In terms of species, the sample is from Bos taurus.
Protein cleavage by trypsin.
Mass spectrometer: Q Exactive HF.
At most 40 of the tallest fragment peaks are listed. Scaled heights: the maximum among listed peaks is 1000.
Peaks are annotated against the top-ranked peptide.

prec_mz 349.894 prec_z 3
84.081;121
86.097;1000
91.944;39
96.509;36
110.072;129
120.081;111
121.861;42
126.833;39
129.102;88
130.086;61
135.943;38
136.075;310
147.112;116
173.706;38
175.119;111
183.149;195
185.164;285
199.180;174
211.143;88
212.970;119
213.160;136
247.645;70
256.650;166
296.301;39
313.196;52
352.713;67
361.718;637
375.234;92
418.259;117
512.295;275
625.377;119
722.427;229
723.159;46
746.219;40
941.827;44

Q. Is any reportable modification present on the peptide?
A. Nope.

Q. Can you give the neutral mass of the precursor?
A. 1046.660 Da, found by subtracting 1.00728 from the m/z and multiplying the difference by 3.

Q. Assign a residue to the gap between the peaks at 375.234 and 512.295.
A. Here the gap is 137.061, a match for histidine (H) with its residue mass of 137.059.

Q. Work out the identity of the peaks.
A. {"y1 +R": 175.119, "y3 +TV": 375.234, "y4 +H": 512.295, "y4++": 256.650, "y5 +L": 625.377, "y5++": 313.196, "y6 +P": 722.427, "y6++": 361.718, "y7++ +I": 418.259, "b2 +VL": 213.160, "y4-H2O++": 247.645, "y6-H2O++": 352.713, "a2": 185.164, "int(IP-CO)": 183.149, "int(IP)": 211.143, "imm. L/I": 86.097, "imm. H": 110.072}

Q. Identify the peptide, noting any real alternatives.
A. VLIPLHTVR, 0.99

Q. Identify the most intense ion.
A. m/z 86.097 is labelled imm. L/I, which refers to the immonium ion of leucine or isoleucine.

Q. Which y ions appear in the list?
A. y1, y3, y4, y5, y6 and y7.

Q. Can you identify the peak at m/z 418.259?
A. The signal at m/z 418.259 corresponds to y7++, namely the last 7 residues (IPLHTVR), charge 2+.